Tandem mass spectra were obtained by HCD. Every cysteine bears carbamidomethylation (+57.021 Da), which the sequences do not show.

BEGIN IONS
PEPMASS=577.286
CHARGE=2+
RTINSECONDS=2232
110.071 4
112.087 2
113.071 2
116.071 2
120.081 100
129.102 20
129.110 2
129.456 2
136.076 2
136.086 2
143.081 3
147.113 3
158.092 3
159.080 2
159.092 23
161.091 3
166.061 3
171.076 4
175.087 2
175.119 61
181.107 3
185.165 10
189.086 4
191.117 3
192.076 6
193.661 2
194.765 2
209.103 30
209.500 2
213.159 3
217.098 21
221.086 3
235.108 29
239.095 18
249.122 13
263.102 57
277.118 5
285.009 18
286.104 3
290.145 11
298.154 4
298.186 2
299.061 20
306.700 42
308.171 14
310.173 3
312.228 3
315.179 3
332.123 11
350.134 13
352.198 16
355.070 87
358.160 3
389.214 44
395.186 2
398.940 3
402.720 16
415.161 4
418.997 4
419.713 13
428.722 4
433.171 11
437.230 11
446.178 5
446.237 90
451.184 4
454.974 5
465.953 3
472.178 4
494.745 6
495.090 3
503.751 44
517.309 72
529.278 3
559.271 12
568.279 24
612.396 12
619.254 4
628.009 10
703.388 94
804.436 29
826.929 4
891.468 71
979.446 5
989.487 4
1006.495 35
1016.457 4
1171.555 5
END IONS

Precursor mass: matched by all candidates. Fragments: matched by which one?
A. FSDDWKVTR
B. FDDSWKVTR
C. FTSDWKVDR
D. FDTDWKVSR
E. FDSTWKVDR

Pick E, FDSTWKVDR.

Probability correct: 0.99
Peaks accounted for:
112.087	R-NH3 immonium
120.081	F immonium
158.092	y1-NH3
159.092	W immonium
161.091	internal ST-CO
171.076	internal ST-H2O
175.119	y1
189.086	internal ST
235.108	a2
263.102	b2
290.145	y2
315.179	internal WK
332.123	b3-H2O
350.134	b3
352.198	y5++
389.214	y3
402.720	y6++
433.171	b4-H2O
437.230	y7-H2O++
446.237	y7++
451.184	b4
494.745	y8-H2O++
503.751	y8++
517.309	y4
529.278	internal WKVD
568.279	parent-H2O++
619.254	b5-H2O
703.388	y5
804.436	y6
891.468	y7
979.446	b8
1006.495	y8